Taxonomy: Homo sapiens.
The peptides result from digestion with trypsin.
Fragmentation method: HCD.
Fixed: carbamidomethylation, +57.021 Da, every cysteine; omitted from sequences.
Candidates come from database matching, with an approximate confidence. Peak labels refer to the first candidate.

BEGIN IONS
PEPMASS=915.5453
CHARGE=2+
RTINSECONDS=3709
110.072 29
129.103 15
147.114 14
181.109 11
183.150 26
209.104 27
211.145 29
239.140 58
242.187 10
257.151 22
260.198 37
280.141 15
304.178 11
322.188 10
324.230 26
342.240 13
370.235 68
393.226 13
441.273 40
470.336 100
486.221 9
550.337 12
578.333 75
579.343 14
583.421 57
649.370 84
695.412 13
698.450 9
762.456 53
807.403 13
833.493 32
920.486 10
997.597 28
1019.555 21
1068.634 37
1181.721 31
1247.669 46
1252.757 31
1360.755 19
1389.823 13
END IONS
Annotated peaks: 470.336 (y4), 649.370 (b6), 578.333 (b5), 370.235 (b3), 239.140 (b2-H2O), 583.421 (y5), 762.456 (b7), 1247.669 (b12), 441.273 (b4), 260.198 (y2), 1068.634 (y10), 833.493 (b8), 1252.757 (y12), 1181.721 (y11), 110.072 (Imm-H), 211.145 (int LP), 997.597 (y9), 209.104 (int AH), 183.150 (int LP-CO), 324.230 (int LPI), 257.151 (b2), 1019.555 (b10), 1360.755 (b13), 280.141 (int AHA), 129.103 (y1-H2O), 147.114 (y1), 1389.823 (y13), 393.226 (int LAHA), 342.240 (a3), 695.412 (y13 2+), 550.337 (a5), 181.109 (int AH-CO), 242.187 (y2-H2O), 322.188 (int LAH), 698.450 (y6)
Suggested sequence: [+42.0106]-TLLAHAIAGELDLPILK [99%]
PTMs: acetylation on the N-terminus
Chemical formula: C85H144N20O24
Calculated monoisotopic mass: 1829.0662 Da
Explained intensity: 95%
From protein: Nuclear valosin-containing protein-like (NVL, O15381)
Protein positions: 312-328
Protein's organism: Homo sapiens
Measured neutral mass: 1829.076 Da